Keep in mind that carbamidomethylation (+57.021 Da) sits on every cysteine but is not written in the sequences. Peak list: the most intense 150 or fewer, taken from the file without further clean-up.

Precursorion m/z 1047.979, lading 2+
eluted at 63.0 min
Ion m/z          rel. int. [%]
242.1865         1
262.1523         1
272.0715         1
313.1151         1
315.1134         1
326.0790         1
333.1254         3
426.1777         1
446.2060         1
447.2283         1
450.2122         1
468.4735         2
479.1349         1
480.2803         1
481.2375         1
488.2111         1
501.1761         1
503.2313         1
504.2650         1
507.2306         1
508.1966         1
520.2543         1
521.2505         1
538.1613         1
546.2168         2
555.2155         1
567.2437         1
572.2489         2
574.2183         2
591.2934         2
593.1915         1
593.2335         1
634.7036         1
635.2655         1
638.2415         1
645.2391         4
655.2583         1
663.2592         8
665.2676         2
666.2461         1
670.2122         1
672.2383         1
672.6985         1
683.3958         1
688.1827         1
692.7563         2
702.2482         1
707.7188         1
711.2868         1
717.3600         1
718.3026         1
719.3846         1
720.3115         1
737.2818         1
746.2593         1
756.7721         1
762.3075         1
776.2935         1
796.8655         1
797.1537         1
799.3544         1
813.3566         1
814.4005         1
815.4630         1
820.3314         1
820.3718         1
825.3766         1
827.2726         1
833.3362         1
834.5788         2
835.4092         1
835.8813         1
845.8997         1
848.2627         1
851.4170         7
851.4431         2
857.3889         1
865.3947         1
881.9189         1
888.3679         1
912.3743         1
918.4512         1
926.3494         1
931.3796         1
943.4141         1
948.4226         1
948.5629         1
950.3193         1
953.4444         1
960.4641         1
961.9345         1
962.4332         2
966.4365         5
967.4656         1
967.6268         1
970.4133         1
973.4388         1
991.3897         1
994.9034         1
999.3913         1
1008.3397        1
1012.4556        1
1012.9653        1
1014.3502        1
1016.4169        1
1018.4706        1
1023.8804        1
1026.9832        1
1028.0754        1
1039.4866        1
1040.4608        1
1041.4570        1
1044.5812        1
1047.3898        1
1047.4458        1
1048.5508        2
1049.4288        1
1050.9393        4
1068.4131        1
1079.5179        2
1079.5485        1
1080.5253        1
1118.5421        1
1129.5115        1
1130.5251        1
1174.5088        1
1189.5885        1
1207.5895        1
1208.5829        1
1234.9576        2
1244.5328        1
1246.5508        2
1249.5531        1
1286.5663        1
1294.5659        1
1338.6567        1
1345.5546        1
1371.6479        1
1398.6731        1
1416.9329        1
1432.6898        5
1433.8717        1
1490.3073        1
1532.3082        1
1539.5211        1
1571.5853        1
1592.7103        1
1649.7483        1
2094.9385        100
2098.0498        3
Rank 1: ATCLGCPQQIDPYSEDLK
Confidence in the match: 99%
PTMs: only the fixed ones
Chemical formula: C88H139N23O32S2
Intensity explained: 59%
Backbone bonds with an ion: 12 of 17
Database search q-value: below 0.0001
Source protein: Kininogen 1 (kng1, A0A8C9YWN3)
Residues: 160-177
Labelled peaks:
242.19 y2-H2O
315.11 b3-H2O
333.13 b3
446.21 b4
503.23 b5
504.27 y4
591.29 y5
635.27 a6
645.24 b6-H2O
663.26 b6
796.87 y13 2+
825.38 y14 2+
851.42 y7
881.92 y15 2+
888.37 b8
948.42 y8-H2O
961.93 y16 2+
966.44 y8
999.39 b9-NH3
1012.46 y17 2+
1012.97 y17 2+ 13C
1016.42 b9
1079.52 y9
1080.53 y9 13C
1129.51 b10
1189.59 y10-H2O
1207.59 y10
1208.58 y10 13C
1244.53 b11
1432.69 y12
1592.71 y13
1649.75 y14
2094.94 p

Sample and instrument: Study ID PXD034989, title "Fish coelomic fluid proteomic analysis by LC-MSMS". The enzyme used for digestion was trypsin. Instrument: timsTOF Pro.